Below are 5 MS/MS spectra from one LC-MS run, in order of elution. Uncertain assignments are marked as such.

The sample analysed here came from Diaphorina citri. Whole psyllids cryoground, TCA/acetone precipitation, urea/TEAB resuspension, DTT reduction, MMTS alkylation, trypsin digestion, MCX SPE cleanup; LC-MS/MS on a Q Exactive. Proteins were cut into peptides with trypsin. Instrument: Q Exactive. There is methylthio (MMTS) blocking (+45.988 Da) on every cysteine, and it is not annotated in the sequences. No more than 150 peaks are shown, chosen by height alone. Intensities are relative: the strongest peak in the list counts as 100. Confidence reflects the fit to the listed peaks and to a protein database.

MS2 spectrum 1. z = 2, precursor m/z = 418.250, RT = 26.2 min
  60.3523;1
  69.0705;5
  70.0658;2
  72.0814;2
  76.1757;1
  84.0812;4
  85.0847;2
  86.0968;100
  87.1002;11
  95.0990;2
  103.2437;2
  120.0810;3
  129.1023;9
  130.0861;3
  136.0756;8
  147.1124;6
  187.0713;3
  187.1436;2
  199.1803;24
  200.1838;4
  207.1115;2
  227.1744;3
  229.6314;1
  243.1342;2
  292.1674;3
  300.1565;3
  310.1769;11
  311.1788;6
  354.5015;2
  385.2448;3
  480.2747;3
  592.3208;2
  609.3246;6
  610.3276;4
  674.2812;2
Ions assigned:
- immonium K-NH3, 84.0812
- immonium L/I, 86.0968
- immonium L/I isotope, 87.1002
- y1-H2O, 129.1023
- y1-NH3, 130.0861
- immonium Y, 136.0756
- y1, 147.1124
- int. EG, 187.0713
- a2, 199.1803
- a2 isotope, 200.1838
- b2, 227.1744
- int. IE, 243.1342
- y2-H2O, 292.1674
- int. IEG, 300.1565
- y2, 310.1769
- y4, 480.2747
- y5, 609.3246
- y5 isotope, 610.3276
Candidate sequences:
1. IIEGIYK (confidence 0.60)
2. anything else (confidence 0.40)
Precursor neutral mass: 834.485 Da

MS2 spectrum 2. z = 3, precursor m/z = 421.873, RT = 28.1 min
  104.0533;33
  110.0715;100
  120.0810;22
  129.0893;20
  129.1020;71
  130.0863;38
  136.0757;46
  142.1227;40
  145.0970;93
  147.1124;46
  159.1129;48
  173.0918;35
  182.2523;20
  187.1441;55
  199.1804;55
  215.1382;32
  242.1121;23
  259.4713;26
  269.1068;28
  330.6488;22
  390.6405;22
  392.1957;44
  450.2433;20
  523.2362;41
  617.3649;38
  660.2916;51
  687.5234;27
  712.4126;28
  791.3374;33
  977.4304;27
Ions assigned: -
Candidate sequences: none found
Precursor neutral mass: 1262.597 Da
Seems to contain ions of: ITASVMHMGGMK, 3+, precursor 421.54. Ions: y1 147.1124, b2 215.1382, y4 392.1957, y5 523.2362, y6 660.2916, y7 791.3374, y9 977.4304

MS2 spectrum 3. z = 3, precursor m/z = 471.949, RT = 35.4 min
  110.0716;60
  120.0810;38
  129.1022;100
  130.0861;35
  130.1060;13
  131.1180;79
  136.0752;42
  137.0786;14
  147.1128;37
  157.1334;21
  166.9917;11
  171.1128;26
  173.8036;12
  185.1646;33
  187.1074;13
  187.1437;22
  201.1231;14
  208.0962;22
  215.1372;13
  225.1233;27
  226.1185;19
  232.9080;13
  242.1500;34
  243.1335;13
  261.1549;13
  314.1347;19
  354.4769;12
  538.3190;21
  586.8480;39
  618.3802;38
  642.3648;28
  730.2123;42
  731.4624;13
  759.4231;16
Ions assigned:
- y1-H2O, 129.1022
- y1-NH3, 130.0861
- y1-H2O isotope, 130.1060
- y1, 147.1128
- y4-NH3^2, 201.1231
- b2-NH3, 225.1233
- b2, 242.1500
- int. PTD, 314.1347
- y10^2, 538.3190
- y11^2, 586.8480
- y6, 618.3802
- y12-NH3^2, 642.3648
- y7, 731.4624
Candidate sequences:
1. IQPTDKISITGLK (confidence 0.90)
Explained intensity: 44%; Precursor neutral mass: 1412.825 Da; Residues the ladder does not order: I1-Q2, T4-K6, S8-L12

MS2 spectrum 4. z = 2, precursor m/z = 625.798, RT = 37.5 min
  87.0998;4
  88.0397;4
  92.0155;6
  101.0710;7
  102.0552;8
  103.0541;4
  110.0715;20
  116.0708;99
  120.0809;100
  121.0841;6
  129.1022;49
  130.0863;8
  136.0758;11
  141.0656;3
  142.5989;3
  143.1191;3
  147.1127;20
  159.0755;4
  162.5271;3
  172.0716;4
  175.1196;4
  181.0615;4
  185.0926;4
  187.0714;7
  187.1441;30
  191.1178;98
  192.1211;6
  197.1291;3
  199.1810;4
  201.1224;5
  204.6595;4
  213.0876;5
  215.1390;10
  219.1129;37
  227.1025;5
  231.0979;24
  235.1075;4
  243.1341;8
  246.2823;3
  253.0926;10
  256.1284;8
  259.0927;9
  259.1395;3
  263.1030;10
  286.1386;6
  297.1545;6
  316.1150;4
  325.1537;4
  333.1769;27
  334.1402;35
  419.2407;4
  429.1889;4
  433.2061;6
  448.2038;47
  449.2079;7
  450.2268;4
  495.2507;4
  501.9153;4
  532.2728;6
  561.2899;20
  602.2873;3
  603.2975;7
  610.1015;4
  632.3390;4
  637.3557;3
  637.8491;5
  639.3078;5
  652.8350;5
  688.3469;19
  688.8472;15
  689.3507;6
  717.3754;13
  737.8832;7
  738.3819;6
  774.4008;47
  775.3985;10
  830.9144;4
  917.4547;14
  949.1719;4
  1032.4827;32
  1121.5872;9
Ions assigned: -
Candidate sequences: none found
Precursor neutral mass: 1249.581 Da

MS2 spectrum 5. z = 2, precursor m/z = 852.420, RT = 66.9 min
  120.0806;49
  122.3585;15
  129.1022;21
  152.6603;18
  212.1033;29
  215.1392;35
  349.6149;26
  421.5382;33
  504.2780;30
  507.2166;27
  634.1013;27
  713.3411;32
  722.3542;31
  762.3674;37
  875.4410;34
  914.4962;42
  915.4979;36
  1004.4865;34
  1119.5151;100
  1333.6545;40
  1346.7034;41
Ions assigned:
- y1-H2O, 129.1022
- y12-NH3^2, 722.3542
- y9, 1119.5151
Candidate sequences:
1. KDVELM[+15.9949]GINPEEWK (confidence 0.60)
2. anything else (confidence 0.40)
Precursor neutral mass: 1702.825 Da